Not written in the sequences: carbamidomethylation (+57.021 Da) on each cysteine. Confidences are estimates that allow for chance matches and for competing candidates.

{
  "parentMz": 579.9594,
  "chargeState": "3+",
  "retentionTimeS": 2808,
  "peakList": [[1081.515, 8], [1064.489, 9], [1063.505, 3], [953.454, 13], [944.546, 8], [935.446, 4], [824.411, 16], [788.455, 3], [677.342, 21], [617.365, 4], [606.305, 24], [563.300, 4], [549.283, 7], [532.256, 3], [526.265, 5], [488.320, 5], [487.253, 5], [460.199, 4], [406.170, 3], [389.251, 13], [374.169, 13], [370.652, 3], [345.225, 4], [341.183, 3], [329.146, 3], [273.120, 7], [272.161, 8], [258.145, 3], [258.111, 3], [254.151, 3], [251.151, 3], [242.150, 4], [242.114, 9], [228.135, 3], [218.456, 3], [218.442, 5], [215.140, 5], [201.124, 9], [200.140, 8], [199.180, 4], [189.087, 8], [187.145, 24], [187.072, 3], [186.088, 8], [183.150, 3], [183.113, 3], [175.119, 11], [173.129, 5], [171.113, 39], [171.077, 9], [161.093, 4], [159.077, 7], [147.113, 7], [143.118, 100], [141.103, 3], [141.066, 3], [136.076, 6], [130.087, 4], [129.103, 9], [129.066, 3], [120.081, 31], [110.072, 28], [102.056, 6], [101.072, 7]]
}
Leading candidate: AVTSANIQEFAGCK(gg)K
Confidence: almost certain, 99%
Molecular formula: C73H120N22O25S
Mass error: +2.8 ppm
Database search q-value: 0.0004
Measured neutral mass: 1736.856 Da
Stretches of unproven order: A1-V2, S4-I7
Peak assignments: 101.072 -> Imm-Q; 102.056 -> Imm-E; 120.081 -> Imm-F; 129.066 -> internal AG; 129.103 -> y1-H2O+; 130.087 -> y1-NH3+; 141.066 -> internal SA-H2O; 143.118 -> a2+; 147.113 -> y1+; 159.077 -> internal SA; 161.093 -> internal TS-CO; 171.077 -> internal TS-H2O; 171.113 -> b2+; 173.129 -> internal VT-CO; 183.113 -> internal VT-H2O; 186.088 -> internal AN; 189.087 -> internal TS; 200.140 -> internal NI-CO; 201.124 -> internal VT; 228.135 -> internal NI; 242.150 -> internal IQ; 254.151 -> b3-H2O+; 258.111 -> internal QE; 272.161 -> b3+; 273.120 -> internal SAN; 341.183 -> b4-H2O+; 374.169 -> internal TSAN; 389.251 -> y2+; 460.199 -> internal GCK(gg); 526.265 -> b6-H2O+; 532.256 -> y3-NH3+; 549.283 -> y3+; 606.305 -> y4+; 677.342 -> y5+; 824.411 -> y6+; 935.446 -> y7-H2O+; 953.454 -> y7+; 1063.505 -> y8-H2O+; 1064.489 -> y8-NH3+; 1081.515 -> y8+

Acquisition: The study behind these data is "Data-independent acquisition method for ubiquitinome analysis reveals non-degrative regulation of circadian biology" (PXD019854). This sample is of Homo sapiens origin. Recorded for this sample: strain: U2OS; material: cells; treatment: MG132 (proteasome inhibitor); dose: 10 µM; time: 4 h; medium: DMEM with 10% fetal bovine serum; extract: diGly (K-ε-GG) antibody enrichment; fraction: pool P2. Peptides were produced with trypsin as the protease. The instrument in this experiment was Q Exactive; ions were fragmented by HCD.